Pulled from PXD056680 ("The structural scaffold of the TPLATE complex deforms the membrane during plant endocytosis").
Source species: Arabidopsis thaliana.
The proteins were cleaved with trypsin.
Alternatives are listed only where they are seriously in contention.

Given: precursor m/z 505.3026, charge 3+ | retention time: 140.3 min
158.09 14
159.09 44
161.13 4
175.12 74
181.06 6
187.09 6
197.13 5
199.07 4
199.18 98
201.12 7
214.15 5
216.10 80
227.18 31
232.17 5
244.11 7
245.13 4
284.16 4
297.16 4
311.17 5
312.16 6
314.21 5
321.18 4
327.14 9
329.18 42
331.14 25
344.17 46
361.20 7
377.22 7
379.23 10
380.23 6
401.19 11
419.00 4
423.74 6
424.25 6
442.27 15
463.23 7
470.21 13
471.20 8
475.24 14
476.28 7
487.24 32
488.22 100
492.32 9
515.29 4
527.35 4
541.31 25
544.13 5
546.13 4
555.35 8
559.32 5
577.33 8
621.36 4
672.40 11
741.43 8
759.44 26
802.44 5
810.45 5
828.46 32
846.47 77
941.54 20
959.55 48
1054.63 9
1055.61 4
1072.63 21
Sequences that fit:
1. LISQIISSLT(-h2o)TSLR (confidence 65%)
2. LISQIISS(-h2o)LTTSLR (confidence 15%)
The doubt is over which residue is modified.
Fragment assignments (best match):
158.09 14 y1-NH3
159.09 44 unknown
161.13 4 unknown
175.12 74 y1
181.06 6 unknown
187.09 6 unknown
197.13 5 internal LT(-h2o)
199.07 4 unknown
199.18 98 a2
201.12 7 internal IS
214.15 5 unknown
216.10 80 internal SQ
227.18 31 b2
232.17 5 unknown
244.11 7 unknown
245.13 4 unknown
284.16 4 internal SLT(-h2o)
297.16 4 unknown
311.17 5 internal ISQ-H2O
312.16 6 unknown
314.21 5 b3
321.18 4 unknown
327.14 9 unknown
329.18 42 internal ISQ
331.14 25 unknown
344.17 46 unknown
361.20 7 unknown
377.22 7 unknown
379.23 10 unknown
380.23 6 unknown
401.19 11 unknown
419.00 4 unknown
423.74 6 y8++
424.25 6 b4-H2O
442.27 15 b4
463.23 7 unknown
470.21 13 unknown
471.20 8 unknown
475.24 14 unknown
476.28 7 y4
487.24 32 unknown
488.22 100 unknown
492.32 9 unknown
515.29 4 unknown
527.35 4 a5
541.31 25 y5-H2O
544.13 5 unknown
546.13 4 unknown
555.35 8 b5
559.32 5 y5
577.33 8 unknown
621.36 4 unknown
672.40 11 y6
741.43 8 y7-H2O
759.44 26 y7
802.44 5 unknown
810.45 5 unknown
828.46 32 y8-H2O
846.47 77 y8
941.54 20 y9-H2O
959.55 48 y9
1054.63 9 y10-H2O
1055.61 4 y10-NH3
1072.63 21 y10